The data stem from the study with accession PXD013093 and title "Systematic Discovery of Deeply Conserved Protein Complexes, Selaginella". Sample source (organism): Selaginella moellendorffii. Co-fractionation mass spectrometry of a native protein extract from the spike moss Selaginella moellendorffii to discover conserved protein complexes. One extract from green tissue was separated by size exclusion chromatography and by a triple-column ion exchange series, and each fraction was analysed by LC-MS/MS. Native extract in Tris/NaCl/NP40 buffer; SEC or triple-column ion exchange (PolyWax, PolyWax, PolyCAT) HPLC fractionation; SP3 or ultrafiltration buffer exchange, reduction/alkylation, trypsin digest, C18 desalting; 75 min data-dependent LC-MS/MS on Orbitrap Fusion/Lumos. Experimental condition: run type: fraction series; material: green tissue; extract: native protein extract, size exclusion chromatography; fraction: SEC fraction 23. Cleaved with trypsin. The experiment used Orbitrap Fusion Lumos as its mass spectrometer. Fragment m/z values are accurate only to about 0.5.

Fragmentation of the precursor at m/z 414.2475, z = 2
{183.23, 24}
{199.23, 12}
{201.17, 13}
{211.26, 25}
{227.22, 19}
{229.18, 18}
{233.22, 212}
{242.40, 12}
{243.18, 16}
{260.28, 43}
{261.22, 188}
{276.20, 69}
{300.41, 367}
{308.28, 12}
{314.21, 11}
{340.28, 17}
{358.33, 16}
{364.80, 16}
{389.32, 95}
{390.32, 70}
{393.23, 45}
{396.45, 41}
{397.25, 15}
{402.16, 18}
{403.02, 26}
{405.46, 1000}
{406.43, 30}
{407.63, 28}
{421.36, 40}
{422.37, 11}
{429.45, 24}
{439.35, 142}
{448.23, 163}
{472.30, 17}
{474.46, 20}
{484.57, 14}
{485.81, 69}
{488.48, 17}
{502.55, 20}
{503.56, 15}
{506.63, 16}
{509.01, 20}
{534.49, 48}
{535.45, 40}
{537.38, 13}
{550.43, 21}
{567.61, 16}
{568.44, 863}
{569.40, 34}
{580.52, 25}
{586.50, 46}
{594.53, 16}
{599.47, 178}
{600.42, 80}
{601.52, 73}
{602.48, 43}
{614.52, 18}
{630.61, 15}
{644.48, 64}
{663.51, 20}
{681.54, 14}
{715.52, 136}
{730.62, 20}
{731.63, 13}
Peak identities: 260.28 (y2), 389.32 (y3), 730.62 (y6), 439.35 (b4), 568.44 (b5), 421.36 (b4-H2O), 550.43 (b5-H2O), 405.46 (prec-H2O²⁺), 422.37 (b4-H2O+i), 569.40 (b5+i)
Matches:
- PEIVELK [90%]
- EVPILEK [5%]
The fragments do not clearly separate these candidates.
Formula: C38H66N8O12; Precursor mass error: +0.5 ppm; Explained intensity: 47%; Backbone bonds with an ion: 3 of 6; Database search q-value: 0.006; Source protein: HMA domain-containing protein (SELMODRAFT_169899, D8RBE6); Order taken from the database: E2-V4, L6-K7